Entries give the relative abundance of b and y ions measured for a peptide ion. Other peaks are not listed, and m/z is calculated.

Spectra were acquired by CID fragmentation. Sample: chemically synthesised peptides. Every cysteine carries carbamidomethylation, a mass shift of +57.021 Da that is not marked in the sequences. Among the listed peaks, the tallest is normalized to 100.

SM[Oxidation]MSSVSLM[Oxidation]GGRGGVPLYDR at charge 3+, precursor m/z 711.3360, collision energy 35
MZ=227.108|INT=1.0(y3++) MZ=235.075|INT=6.0(b2) MZ=290.146|INT=1.0(y2) MZ=332.177|INT=3.0(y5++)
MZ=366.115|INT=6.0(b3) MZ=410.222|INT=1.0(y7++) MZ=453.147|INT=3.0(b4) MZ=516.783|INT=2.0(y9++)
MZ=540.179|INT=3.0(b5) MZ=566.293|INT=3.0(y4) MZ=573.804|INT=11.0(y11++) MZ=628.775|INT=6.0(b12++)
MZ=639.248|INT=9.0(b6) MZ=647.322|INT=15.0(y12++) MZ=657.286|INT=5.0(b13++) MZ=663.346|INT=21.0(y5)
MZ=685.797|INT=3.0(b14++) MZ=703.864|INT=6.0(y13++) MZ=726.280|INT=12.0(b7) MZ=735.331|INT=15.0(b15++)
MZ=747.380|INT=42.0(y14++) MZ=762.414|INT=2.0(y6) MZ=796.914|INT=24.0(y15++) MZ=819.436|INT=1.0(y7)
MZ=839.364|INT=3.0(b8) MZ=840.430|INT=32.0(y16++) MZ=876.457|INT=4.0(y8) MZ=883.946|INT=58.0(y17++)
MZ=921.931|INT=7.0(b18++) MZ=949.467|INT=100.0(y18++) MZ=979.444|INT=3.0(b19++) MZ=986.399|INT=3.0(b9)
MZ=1022.984|INT=2.0(y19++) MZ=1032.558|INT=3.0(y9) MZ=1469.655|INT=1.0(b15)

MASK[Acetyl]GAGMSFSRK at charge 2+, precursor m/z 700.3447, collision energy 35
MZ=290.117|INT=2.0(b3) MZ=303.214|INT=3.0(y2) MZ=388.675|INT=2.0(b8++) MZ=390.246|INT=9.0(y3)
MZ=442.226|INT=12.0(y8++) MZ=460.222|INT=4.0(b4) MZ=470.737|INT=5.0(y9++) MZ=517.244|INT=4.0(b5)
MZ=537.314|INT=13.0(y4) MZ=549.241|INT=3.0(b11++) MZ=555.790|INT=28.0(y10++) MZ=588.281|INT=4.0(b6)
MZ=599.306|INT=100.0(y11++) MZ=624.346|INT=32.0(y5) MZ=627.292|INT=12.0(b12++) MZ=634.824|INT=26.0(y12++)
MZ=645.302|INT=4.0(b7) MZ=755.387|INT=14.0(y6) MZ=776.343|INT=4.0(b8) MZ=812.408|INT=64.0(y7)
MZ=863.375|INT=2.0(b9) MZ=883.445|INT=26.0(y8) MZ=940.467|INT=87.0(y9) MZ=1010.443|INT=2.0(b10)
MZ=1110.572|INT=8.0(y10) MZ=1197.604|INT=14.0(y11) MZ=1253.577|INT=11.0(b12) MZ=1268.642|INT=3.0(y12)

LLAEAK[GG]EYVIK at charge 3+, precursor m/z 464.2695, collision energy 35
MZ=147.113|INT=2.0(y1) MZ=227.175|INT=14.0(b2) MZ=260.197|INT=3.0(y2) MZ=261.668|INT=2.0(y4++)
MZ=298.213|INT=2.0(b3) MZ=359.265|INT=5.0(y3) MZ=370.719|INT=2.0(b6++) MZ=427.255|INT=5.0(b4)
MZ=435.240|INT=3.0(b7++) MZ=447.258|INT=8.0(y6++) MZ=482.777|INT=7.0(y7++) MZ=516.772|INT=3.0(b8++)
MZ=522.329|INT=4.0(y4) MZ=547.298|INT=4.0(y8++) MZ=566.306|INT=2.0(b9++) MZ=582.817|INT=100.0(y9++)
MZ=622.848|INT=2.0(b10++) MZ=639.359|INT=28.0(y10++) MZ=651.371|INT=6.0(y5)

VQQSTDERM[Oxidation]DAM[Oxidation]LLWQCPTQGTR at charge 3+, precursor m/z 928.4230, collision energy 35
MZ=333.188|INT=5.0(y3) MZ=410.193|INT=1.0(y7++) MZ=443.225|INT=2.0(b4) MZ=461.247|INT=3.0(y4)
MZ=472.725|INT=3.0(b8++) MZ=474.222|INT=4.0(y8++) MZ=544.273|INT=2.0(b5) MZ=562.294|INT=2.0(y5)
MZ=567.261|INT=12.0(y9++) MZ=603.756|INT=2.0(b10++) MZ=623.803|INT=4.0(y10++) MZ=639.275|INT=2.0(b11++)
MZ=659.299|INT=48.0(b6) MZ=680.346|INT=3.0(y11++) MZ=712.793|INT=15.0(b12++) MZ=753.863|INT=4.0(y12++)
MZ=769.335|INT=39.0(b13++) MZ=788.342|INT=6.0(b7) MZ=789.382|INT=7.0(y13++) MZ=819.378|INT=67.0(y7)
MZ=825.877|INT=73.0(b14++) MZ=846.895|INT=11.0(y14++) MZ=918.916|INT=100.0(b15++) MZ=920.413|INT=55.0(y15++)
MZ=944.443|INT=3.0(b8) MZ=947.436|INT=38.0(y8) MZ=982.946|INT=60.0(b16++) MZ=998.464|INT=5.0(y16++)
MZ=1062.985|INT=60.0(y17++) MZ=1091.479|INT=3.0(b9) MZ=1111.487|INT=3.0(b18++) MZ=1120.498|INT=3.0(y18++)
MZ=1133.516|INT=62.0(y9) MZ=1162.011|INT=8.0(b19++) MZ=1171.022|INT=2.0(y19++) MZ=1206.505|INT=6.0(b10)
MZ=1214.538|INT=7.0(y20++) MZ=1226.041|INT=19.0(b20++) MZ=1246.600|INT=11.0(y10) MZ=1254.551|INT=8.0(b21++)
MZ=1277.543|INT=4.0(b11) MZ=1278.567|INT=14.0(y21++) MZ=1305.075|INT=8.0(b22++) MZ=1342.597|INT=2.0(y22++)
MZ=1359.684|INT=7.0(y11) MZ=1424.578|INT=3.0(b12) MZ=1537.662|INT=3.0(b13) MZ=1650.746|INT=8.0(b14)
MZ=1836.825|INT=1.0(b15)

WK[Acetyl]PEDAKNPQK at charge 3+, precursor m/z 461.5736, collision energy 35
MZ=147.113|INT=2.0(y1) MZ=186.616|INT=1.0(y3++) MZ=307.685|INT=2.0(y5++) MZ=343.203|INT=88.0(y6++)
MZ=357.192|INT=29.0(b2) MZ=372.224|INT=5.0(y3) MZ=400.717|INT=5.0(y7++) MZ=449.227|INT=4.0(b7++)
MZ=486.267|INT=22.0(y4) MZ=506.248|INT=1.0(b8++) MZ=513.764|INT=100.0(y9++) MZ=583.287|INT=2.0(b4)
MZ=598.817|INT=16.0(y10++) MZ=614.362|INT=1.0(y5) MZ=618.804|INT=4.0(b10++) MZ=698.314|INT=21.0(b5)
MZ=769.352|INT=2.0(b6) MZ=800.426|INT=1.0(y7)

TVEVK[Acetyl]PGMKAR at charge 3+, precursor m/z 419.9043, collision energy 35
MZ=201.123|INT=11.0(b2) MZ=330.166|INT=2.0(b3) MZ=464.773|INT=8.0(y8++) MZ=529.295|INT=100.0(y9++)
MZ=578.829|INT=2.0(y10++)

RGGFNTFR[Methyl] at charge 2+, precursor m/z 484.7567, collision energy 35
MZ=189.135|INT=56.0(y1) MZ=209.614|INT=8.0(b4++) MZ=214.130|INT=1.0(b2) MZ=266.635|INT=2.0(b5++)
MZ=271.151|INT=1.0(b3) MZ=317.159|INT=3.0(b6++) MZ=336.203|INT=15.0(y2) MZ=349.685|INT=2.0(y5++)
MZ=390.693|INT=2.0(b7++) MZ=406.706|INT=3.0(y7++) MZ=418.220|INT=8.0(b4) MZ=437.251|INT=28.0(y3)
MZ=532.263|INT=13.0(b5) MZ=551.294|INT=5.0(y4) MZ=633.310|INT=40.0(b6) MZ=698.362|INT=3.0(y5)
MZ=755.383|INT=15.0(y6) MZ=780.379|INT=100.0(b7) MZ=812.405|INT=50.0(y7)

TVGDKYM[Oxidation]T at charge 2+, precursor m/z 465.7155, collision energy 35
MZ=201.123|INT=33.0(b2) MZ=258.145|INT=1.0(b3) MZ=373.172|INT=1.0(b4) MZ=406.186|INT=11.0(b7++)
MZ=415.192|INT=2.0(y7++) MZ=430.164|INT=3.0(y3) MZ=558.259|INT=1.0(y4) MZ=673.286|INT=1.0(y5)
MZ=730.308|INT=100.0(y6) MZ=811.365|INT=4.0(b7)

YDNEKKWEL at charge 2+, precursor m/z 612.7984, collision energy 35
MZ=261.145|INT=12.0(y2) MZ=279.098|INT=13.0(b2) MZ=288.163|INT=3.0(y4++) MZ=389.690|INT=3.0(b6++)
MZ=393.140|INT=6.0(b3) MZ=447.224|INT=15.0(y3) MZ=473.753|INT=75.0(y7++) MZ=482.730|INT=15.0(b7++)
MZ=522.183|INT=20.0(b4) MZ=531.267|INT=24.0(y8++) MZ=547.251|INT=100.0(b8++) MZ=575.319|INT=22.0(y4)
MZ=650.278|INT=5.0(b5) MZ=703.414|INT=27.0(y5) MZ=778.373|INT=21.0(b6) MZ=832.456|INT=8.0(y6)
MZ=946.499|INT=15.0(y7) MZ=964.452|INT=21.0(b7) MZ=1061.526|INT=1.0(y8) MZ=1093.495|INT=2.0(b8)

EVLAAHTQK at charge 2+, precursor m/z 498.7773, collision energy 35
MZ=147.113|INT=2.0(y1) MZ=229.118|INT=28.0(b2) MZ=257.143|INT=4.0(y4++) MZ=275.171|INT=5.0(y2)
MZ=292.661|INT=3.0(y5++) MZ=328.180|INT=11.0(y6++) MZ=342.202|INT=14.0(b3) MZ=376.219|INT=38.0(y3)
MZ=384.722|INT=100.0(y7++) MZ=413.239|INT=8.0(b4) MZ=425.725|INT=2.0(b8++) MZ=434.256|INT=19.0(y8++)
MZ=484.277|INT=5.0(b5) MZ=513.278|INT=39.0(y4) MZ=584.315|INT=75.0(y5) MZ=621.336|INT=13.0(b6)
MZ=655.352|INT=82.0(y6) MZ=722.383|INT=7.0(b7) MZ=768.436|INT=83.0(y7) MZ=850.442|INT=13.0(b8)

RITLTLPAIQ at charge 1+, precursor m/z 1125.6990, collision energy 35
MZ=371.240|INT=1.1(b3) MZ=428.250|INT=9.2(y4) MZ=484.324|INT=1.1(b4) MZ=541.334|INT=8.0(y5)
MZ=585.372|INT=9.2(b5) MZ=698.456|INT=23.0(b6) MZ=795.509|INT=2.3(b7) MZ=866.546|INT=29.9(b8)
MZ=979.630|INT=100.0(b9)